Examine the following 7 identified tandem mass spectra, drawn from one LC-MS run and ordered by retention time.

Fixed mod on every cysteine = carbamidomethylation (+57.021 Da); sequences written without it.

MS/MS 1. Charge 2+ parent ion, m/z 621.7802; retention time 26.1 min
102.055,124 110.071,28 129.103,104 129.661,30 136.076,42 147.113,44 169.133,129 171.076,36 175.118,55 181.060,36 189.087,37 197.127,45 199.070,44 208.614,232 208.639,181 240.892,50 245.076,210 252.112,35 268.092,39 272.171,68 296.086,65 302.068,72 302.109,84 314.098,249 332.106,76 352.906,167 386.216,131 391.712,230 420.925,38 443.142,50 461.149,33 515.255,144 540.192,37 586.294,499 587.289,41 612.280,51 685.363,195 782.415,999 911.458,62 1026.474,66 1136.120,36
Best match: ESDEPVAENPR
Confidence in the match: strong
Modified residues: none | Chemical formula: C50H79N15O22 | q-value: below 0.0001
Explained peaks:
ion	m/z
a1	102.055
int. PV-CO	169.133
y1	175.118
a2	189.087
int. PV	197.127
b2-H2O	199.070
int. DE	245.076
y2	272.171
b3-H2O	314.098
b3	332.106
y3	386.216
y7++	391.712
b4-H2O	443.142
b4	461.149
y4	515.255
b5-H2O	540.192
y5	586.294
y6	685.363
y7	782.415
y8	911.458
y9	1026.474

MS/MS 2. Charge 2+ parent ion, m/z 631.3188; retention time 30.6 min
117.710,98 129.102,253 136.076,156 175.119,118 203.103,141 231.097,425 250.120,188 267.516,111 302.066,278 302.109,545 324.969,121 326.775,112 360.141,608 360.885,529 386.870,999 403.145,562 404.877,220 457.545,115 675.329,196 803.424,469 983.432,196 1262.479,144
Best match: TEEVKEEIER
Confidence in the match: very strong
Modified residues: none | Chemical formula: C52H88N14O22 | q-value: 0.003
Explained peaks:
ion	m/z
y1	175.119
a2	203.103
b2	231.097
b3	360.141
y5	675.329
y6	803.424

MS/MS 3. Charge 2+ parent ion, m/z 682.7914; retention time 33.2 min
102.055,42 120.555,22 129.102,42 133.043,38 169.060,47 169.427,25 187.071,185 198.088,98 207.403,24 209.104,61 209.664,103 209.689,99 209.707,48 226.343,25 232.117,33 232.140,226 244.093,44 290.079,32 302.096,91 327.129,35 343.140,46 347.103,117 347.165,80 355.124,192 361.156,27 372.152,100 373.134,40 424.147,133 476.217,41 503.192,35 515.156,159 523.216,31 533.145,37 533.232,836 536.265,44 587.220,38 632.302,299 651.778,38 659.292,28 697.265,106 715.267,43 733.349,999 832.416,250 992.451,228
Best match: EGGECVTVGEDGR
Confidence in the match: very strong
Modified residues: only the fixed ones | Chemical formula: C52H85N17O24S | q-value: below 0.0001
Explained peaks:
ion	m/z
a1	102.055
C(cam) immonium	133.043
b2-H2O	169.060
b2	187.071
y2	232.140
b3	244.093
int. EC	290.079
int. GED	302.096
int. GEC	347.103
y3	347.165
b4-H2O	355.124
int. CVT	361.156
b4	373.134
b5-H2O	515.156
y5	533.232
y6	632.302
b7-H2O	715.267
y7	733.349
y8	832.416
y9	992.451

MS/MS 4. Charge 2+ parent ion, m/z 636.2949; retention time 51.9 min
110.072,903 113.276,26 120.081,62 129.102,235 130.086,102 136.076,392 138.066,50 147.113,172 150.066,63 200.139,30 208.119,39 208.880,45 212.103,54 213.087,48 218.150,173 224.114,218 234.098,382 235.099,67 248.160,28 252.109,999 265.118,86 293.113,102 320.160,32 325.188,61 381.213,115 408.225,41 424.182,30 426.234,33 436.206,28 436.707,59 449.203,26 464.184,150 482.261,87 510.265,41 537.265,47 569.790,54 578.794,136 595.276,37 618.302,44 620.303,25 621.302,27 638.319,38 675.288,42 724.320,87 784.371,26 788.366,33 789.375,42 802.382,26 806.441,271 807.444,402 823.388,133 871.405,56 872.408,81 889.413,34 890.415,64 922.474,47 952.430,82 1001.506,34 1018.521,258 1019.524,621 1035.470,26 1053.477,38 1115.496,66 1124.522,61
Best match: GVYEVEMSETK
Confidence in the match: very strong
Modified residues: none | Chemical formula: C54H86N12O21S | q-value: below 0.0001
Explained peaks:
ion	m/z
a2	129.102
y1-NH3	130.086
Y immonium	136.076
y1	147.113
y2	248.160
b3	320.160
b4	449.203
y5	595.276
y6	724.320
y7	823.388
y8	952.430
y9	1115.496

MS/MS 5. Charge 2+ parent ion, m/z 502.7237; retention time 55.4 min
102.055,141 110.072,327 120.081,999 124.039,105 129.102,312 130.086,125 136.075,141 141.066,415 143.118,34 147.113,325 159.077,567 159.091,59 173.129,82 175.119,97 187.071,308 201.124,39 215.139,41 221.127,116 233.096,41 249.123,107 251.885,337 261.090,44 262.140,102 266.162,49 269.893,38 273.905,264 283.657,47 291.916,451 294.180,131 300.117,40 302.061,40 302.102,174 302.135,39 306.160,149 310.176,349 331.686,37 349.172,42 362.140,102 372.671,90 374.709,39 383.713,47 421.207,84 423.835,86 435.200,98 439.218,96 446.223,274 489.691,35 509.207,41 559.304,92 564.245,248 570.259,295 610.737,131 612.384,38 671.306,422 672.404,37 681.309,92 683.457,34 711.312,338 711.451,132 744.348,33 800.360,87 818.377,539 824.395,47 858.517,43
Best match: GEFTMEYK
Confidence in the match: very strong
Modified residues: none | Chemical formula: C45H65N9O15S | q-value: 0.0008
Explained peaks:
ion	m/z
E immonium	102.055
F immonium	120.081
y1-H2O	129.102
y1-NH3	130.086
Y immonium	136.075
y1	147.113
a2	159.077
b2	187.071
int. FT-CO	221.127
int. TM	233.096
int. FT	249.123
int. ME	261.090
y2	310.176
int. TME	362.140
y3-H2O	421.207
y3	439.218
int. EFTM	509.207
y4	570.259
y5	671.306
y6-H2O	800.360
y6	818.377

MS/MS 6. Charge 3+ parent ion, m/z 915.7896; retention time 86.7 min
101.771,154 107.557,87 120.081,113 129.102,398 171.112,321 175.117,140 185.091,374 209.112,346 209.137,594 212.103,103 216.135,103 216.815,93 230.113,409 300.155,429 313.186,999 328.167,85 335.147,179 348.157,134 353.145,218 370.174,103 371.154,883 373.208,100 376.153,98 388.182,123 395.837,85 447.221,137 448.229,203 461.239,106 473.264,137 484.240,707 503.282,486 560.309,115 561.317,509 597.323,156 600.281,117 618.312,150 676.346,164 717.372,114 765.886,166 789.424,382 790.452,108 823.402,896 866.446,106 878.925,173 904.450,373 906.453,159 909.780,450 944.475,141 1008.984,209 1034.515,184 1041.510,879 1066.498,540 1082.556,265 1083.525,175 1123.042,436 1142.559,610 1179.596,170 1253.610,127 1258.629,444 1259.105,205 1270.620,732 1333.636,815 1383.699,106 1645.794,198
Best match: QTSALLDELEPSKPSDSMVVDNELK
Confidence in the match: very strong
Modified residues: none | Chemical formula: C116H193N29O45S | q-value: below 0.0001
Explained peaks:
ion	m/z
y1-H2O	129.102
int. PS	185.091
b2-H2O	212.103
int. SK	216.135
b2	230.113
int. PSK	313.186
b4-H2O	370.174
b4-NH3	371.154
int. TSAL	373.208
b4	388.182
b5-NH3	484.240
y4	503.282
b6-NH3	597.323
y5	618.312
y6	717.372
y14-H2O++	765.886
y15++	823.402
y16-H2O++	878.925
prec-H2O+++	909.780
y17++	944.475
y18++	1008.984
y9	1034.515
y19++	1066.498
b10-H2O	1082.556
b10-NH3	1083.525
y20++	1123.042
y21++	1179.596
y23++	1258.629
y12	1333.636
y15	1645.794
Likely co-fragmented peptide: VAEFLQTHDLDLICR, charge 2, m/z 915.47; its peaks: b2 171.112, y1 175.117, b3 300.155, y2 335.147, b4 447.221, y3 448.229, b5 560.309, y4 561.317, y5 676.346, y6 789.424, y7 904.450, y8 1041.510, y9 1142.559, y10 1270.620, y11 1383.699

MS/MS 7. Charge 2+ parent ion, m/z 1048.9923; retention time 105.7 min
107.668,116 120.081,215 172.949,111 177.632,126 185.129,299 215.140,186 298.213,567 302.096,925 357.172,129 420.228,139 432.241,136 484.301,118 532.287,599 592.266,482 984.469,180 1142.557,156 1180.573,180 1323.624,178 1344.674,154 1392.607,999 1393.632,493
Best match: ALLMEFPDGMSTLVSDNEK
Confidence in the match: strong
Modified residues: none | Chemical formula: C90H145N21O32S2 | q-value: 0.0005
Explained peaks:
ion	m/z
F immonium	120.081
b2	185.129
int. TL	215.140
b3	298.213
y5	592.266
y11	1180.573
y13	1392.607

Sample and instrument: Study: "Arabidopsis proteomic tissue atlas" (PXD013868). Source organism: Arabidopsis thaliana. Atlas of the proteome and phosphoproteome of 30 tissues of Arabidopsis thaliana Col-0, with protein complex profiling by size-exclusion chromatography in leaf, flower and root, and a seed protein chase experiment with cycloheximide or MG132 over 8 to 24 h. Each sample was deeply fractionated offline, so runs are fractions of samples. Recorded for this sample: strain: Columbia-0; genotype: wild type. Cleavage enzyme: trypsin. Recorded with HCD fragmentation (instrument: Q Exactive HF).